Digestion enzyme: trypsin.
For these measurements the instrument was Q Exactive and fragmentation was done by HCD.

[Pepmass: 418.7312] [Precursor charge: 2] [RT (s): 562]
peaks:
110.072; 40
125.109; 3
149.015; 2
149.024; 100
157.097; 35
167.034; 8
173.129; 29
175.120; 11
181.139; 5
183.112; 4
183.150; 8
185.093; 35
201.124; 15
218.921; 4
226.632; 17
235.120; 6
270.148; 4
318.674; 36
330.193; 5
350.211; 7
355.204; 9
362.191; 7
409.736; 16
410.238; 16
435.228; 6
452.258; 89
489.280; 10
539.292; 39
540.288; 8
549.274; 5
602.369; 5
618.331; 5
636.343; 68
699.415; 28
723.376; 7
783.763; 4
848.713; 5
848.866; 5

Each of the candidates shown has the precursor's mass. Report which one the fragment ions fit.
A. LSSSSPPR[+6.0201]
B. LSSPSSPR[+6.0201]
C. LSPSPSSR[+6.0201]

Which one? C, LSPSPSSR[+6.0201]. Matches (b and y ions) = 6 for A, 8 for B and 11 for C.

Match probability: 0.99
Matched peaks: 181.139 [y1], 355.204 [y3], 452.258 [y4], 226.632 [y4++], 539.292 [y5], 270.148 [y5++], 636.343 [y6], 318.674 [y6++], 723.376 [y7], 362.191 [y7++], 201.124 [b2], 435.228 [y4-NH3], 618.331 [y6-H2O], 183.112 [b2-H2O], 173.129 [a2], 157.097 [internal SP-CO], 185.093 [internal SP]